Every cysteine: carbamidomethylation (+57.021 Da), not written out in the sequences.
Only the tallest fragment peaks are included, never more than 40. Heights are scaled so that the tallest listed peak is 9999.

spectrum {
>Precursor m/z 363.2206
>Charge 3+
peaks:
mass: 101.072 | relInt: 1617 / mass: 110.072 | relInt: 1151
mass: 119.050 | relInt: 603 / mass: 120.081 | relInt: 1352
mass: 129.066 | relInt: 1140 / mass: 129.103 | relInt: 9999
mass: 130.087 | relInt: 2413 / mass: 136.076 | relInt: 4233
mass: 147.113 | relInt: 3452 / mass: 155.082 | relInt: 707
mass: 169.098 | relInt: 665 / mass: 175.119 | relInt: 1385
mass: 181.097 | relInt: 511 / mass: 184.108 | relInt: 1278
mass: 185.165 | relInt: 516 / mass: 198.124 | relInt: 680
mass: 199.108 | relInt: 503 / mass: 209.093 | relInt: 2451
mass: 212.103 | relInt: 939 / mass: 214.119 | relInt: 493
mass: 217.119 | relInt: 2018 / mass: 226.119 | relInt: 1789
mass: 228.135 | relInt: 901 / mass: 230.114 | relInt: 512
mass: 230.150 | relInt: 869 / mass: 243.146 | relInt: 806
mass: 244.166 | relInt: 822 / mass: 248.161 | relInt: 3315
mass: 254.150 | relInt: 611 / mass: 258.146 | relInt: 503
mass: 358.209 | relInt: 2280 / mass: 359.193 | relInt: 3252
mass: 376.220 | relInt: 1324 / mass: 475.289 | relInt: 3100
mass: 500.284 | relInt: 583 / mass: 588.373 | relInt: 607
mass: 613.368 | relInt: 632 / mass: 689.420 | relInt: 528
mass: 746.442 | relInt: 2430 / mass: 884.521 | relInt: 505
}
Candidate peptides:
1. VNKGTLVQTK (prob. 99%)
Calculated monoisotopic mass: 1086.6397 Da; Cleavages seen: 8 of 9; Protein: Histone H1.1 (H1-1, P43275); Location: 90-99; Organism: Mus musculus; Termini: one end was not made by the enzyme
Peak labels:
147.113 → y1
248.161 → y2
376.220 → y3
475.289 → y4
588.373 → y5
689.420 → y6
746.442 → y7
214.119 → b2
500.284 → b5
613.368 → b6
129.103 → y1-H2O
130.087 → y1-NH3
230.150 → y2-H2O
358.209 → y3-H2O
359.193 → y3-NH3
101.072 → imm Q

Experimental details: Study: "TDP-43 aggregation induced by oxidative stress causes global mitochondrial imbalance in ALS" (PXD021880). This one is from Mus musculus. enzyme=trypsin. What were the spectra measured on? Q Exactive HF. Fragment m/z values are singly charged equivalents where a charge could be assigned, and as recorded otherwise.